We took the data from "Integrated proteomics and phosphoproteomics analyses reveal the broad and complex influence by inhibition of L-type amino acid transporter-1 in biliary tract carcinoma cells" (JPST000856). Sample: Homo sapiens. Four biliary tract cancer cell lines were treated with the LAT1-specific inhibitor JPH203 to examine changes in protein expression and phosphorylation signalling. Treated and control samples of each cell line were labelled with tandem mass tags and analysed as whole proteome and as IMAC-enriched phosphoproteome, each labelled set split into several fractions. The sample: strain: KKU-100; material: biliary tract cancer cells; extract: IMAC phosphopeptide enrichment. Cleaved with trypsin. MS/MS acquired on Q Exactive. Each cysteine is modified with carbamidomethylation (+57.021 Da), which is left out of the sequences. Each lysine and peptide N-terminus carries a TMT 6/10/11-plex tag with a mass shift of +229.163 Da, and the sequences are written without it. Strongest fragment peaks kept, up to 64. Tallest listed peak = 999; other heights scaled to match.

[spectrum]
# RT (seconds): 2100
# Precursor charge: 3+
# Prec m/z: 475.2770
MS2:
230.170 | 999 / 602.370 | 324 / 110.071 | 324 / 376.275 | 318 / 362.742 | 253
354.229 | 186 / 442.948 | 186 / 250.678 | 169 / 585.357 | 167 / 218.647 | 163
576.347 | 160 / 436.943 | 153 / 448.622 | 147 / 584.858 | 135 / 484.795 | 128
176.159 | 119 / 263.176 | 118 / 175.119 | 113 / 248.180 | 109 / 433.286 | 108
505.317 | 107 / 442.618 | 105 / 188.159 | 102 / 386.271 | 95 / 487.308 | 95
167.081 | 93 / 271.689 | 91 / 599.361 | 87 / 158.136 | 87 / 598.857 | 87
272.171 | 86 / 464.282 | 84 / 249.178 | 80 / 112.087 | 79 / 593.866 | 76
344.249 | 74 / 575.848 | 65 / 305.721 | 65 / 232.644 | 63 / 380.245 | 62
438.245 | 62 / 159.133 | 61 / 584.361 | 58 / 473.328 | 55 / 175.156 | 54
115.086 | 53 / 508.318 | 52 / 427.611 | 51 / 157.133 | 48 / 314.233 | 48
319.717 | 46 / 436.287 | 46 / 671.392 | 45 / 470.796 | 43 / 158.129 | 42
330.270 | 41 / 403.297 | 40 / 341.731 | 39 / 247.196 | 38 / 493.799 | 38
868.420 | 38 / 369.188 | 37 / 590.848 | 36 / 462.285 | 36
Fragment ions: 376.275 (y1), 505.317 (y2), 602.370 (y3), 386.271 (b1), 271.689 (b2^2), 487.308 (y2-H2O), 584.361 (y3-H2O), 671.392 (y4-H3PO4), 470.796 (y6-H3PO4^2), 263.176 (b2-NH3^2), 319.717 (b3-NH3^2), 362.742 (b4-H3PO4^2), 442.618 (precursor-H3PO4^3), 112.087 (imm(R-NH3)), 230.170 (intact tag)
Leading candidate: RRLS(ph)PEK
Estimated confidence: confident
Mods: phosphorylation on S4
Elemental formula: C53[13C]8H109N16[15N]2O18P
Monoisotopic mass: 1422.8114 Da
Intensity explained: 39%
Backbone bonds with an ion: 5 of 6
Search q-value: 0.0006
Protein match: Kinesin-like protein KIF13B (KIF13B, Q9NQT8)
Location: 642-648
Organism: Homo sapiens
Measured neutral mass: 1422.809 Da
Order not shown by the fragments: L3-S4